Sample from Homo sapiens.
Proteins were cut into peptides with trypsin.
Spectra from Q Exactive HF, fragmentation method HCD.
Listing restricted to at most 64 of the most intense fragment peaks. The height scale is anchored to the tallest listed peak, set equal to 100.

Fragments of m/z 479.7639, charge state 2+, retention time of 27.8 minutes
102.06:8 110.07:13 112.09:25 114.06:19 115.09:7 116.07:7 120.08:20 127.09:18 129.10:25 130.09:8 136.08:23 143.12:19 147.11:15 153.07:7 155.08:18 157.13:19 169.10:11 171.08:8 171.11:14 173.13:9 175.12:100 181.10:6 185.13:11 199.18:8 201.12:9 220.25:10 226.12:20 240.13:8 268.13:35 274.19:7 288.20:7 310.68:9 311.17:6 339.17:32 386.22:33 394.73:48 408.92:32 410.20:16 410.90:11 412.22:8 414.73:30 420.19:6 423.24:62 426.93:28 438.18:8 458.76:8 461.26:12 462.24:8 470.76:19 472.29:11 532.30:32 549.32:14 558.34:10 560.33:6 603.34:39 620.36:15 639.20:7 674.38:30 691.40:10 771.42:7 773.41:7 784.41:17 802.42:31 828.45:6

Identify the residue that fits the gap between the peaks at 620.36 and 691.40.
That is a gap of 71.04, so it matches alanine (A) (residue mass 71.04).

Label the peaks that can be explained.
[(175.12, "y1"), (549.32, "y4"), (620.36, "y5"), (310.68, "y5++"), (691.40, "y6"), (394.73, "y7++"), (423.24, "y8++"), (114.06, "b1"), (171.08, "b2"), (268.13, "b3"), (339.17, "b4"), (410.20, "b5"), (784.41, "b8"), (461.26, "y3-NH3"), (532.30, "y4-NH3"), (603.34, "y5-NH3"), (674.38, "y6-NH3"), (771.42, "y7-NH3"), (386.22, "y7-NH3++"), (828.45, "y8-NH3"), (414.73, "y8-NH3++"), (153.07, "b2-H2O"), (240.13, "a3"), (311.17, "a4"), (470.76, "precursor-H2O++"), (127.09, "GP-CO internal"), (155.08, "GP internal"), (169.10, "PA internal"), (226.12, "GPA internal"), (112.09, "imm. R-NH3"), (120.08, "imm. F")]

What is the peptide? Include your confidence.
(ac)-AGPAAAFRR - 99%